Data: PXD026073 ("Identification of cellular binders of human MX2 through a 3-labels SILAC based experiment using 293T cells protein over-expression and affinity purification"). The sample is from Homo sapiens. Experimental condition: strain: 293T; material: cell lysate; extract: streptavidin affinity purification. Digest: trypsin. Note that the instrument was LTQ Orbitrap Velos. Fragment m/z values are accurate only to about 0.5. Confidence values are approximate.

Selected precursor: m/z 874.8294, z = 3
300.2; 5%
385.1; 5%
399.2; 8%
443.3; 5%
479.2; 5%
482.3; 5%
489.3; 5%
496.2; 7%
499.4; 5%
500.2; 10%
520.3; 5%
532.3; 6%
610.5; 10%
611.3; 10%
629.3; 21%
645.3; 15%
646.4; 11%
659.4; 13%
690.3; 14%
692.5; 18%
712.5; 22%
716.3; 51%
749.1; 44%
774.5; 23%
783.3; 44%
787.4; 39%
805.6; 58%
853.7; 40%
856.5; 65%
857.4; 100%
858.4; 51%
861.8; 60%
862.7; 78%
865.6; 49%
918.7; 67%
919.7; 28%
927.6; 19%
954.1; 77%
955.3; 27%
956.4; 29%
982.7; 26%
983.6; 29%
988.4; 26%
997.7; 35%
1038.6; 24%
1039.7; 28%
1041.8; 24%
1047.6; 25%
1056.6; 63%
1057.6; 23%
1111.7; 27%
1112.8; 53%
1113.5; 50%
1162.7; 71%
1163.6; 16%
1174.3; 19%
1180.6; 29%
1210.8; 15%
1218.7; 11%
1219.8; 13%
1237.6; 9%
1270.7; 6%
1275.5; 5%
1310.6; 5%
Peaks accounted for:
385.1 → y3 +SLR[Label:13C(6)15N(4)]
500.2 → y4 +D
629.3 → y5 +E
716.3 → y6 +S
787.4 → y7 +A
532.3 → b5
645.3 → b6 +L
774.5 → b7 +E
1270.7 → b12
692.5 → b13 2+ +L
749.1 → b14 2+ +L
805.6 → b15 2+ +L
861.8 → b16 2+ +L
918.7 → b17 2+ +L
954.1 → b18 2+ +A
997.7 → b19 2+ +S
1219.8 → b23 2+
482.3 → y4-H2O
611.3 → y5-H2O
1210.8 → b23-H2O 2+
Match: ITGM[Oxidation]LLELSPAQLLLLLASEDSLR[Label:13C(6)15N(4)]
Match confidence: very likely
Alternatives: none
Modifications: oxidation on M4 and a heavy SILAC label on R24; Formula: C110[13C]6H202N24[15N]4O37S; Theoretical neutral mass: 2621.4589 Da; Mass error: +2.8 ppm; From protein: E3 ubiquitin-protein ligase UBR5 (UBR5, O95071); Taxon: Homo sapiens; Neutral mass: 2621.466 Da; Stretches of unproven order: I1-L5, L8-Q12, S22-L23